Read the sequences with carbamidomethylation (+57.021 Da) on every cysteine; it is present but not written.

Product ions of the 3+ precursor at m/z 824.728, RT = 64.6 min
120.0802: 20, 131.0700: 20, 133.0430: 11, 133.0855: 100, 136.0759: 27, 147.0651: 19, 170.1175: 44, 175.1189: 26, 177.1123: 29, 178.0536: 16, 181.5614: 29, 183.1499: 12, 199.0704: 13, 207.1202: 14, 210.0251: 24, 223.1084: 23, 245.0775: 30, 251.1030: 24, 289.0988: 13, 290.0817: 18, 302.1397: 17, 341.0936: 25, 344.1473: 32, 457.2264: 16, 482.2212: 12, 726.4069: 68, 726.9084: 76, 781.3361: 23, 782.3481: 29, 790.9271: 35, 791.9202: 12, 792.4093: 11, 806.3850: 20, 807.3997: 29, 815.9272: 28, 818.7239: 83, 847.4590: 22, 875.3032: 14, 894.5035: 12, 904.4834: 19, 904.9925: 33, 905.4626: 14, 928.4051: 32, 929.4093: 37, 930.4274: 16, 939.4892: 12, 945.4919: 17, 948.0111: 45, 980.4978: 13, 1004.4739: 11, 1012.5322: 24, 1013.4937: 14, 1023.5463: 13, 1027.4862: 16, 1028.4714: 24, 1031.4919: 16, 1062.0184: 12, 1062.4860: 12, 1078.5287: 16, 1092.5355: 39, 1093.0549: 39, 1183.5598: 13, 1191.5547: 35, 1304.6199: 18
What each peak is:
y1: 175.12
y12^2: 726.41
y13^2: 790.93
y14^2: 847.46
y15^2: 904.48
y16^2: 948.01
y17^2: 1012.53
y18^2: 1092.54
b2: 289.10
y16-17^2: 939.49
b7-17: 875.30
precursor-18^3: 818.72
F immonium: 120.08
C(cam) immonium: 133.04
Y immonium: 136.08
y12^2 M+1: 726.91
y15^2 M+1: 904.99
Peptide: QCCESNLEPLFSGYIETLRR (highly likely)
Molecular formula: C105H166N30O35S2
Intensity explained: 35%
Bonds covered: 8 of 19
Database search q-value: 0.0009

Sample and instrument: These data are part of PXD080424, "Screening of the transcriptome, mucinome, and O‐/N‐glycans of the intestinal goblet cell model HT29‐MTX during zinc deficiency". Biological source: Homo sapiens. enzyme=trypsin. Data were collected with HCD fragmentation on Orbitrap Eclipse.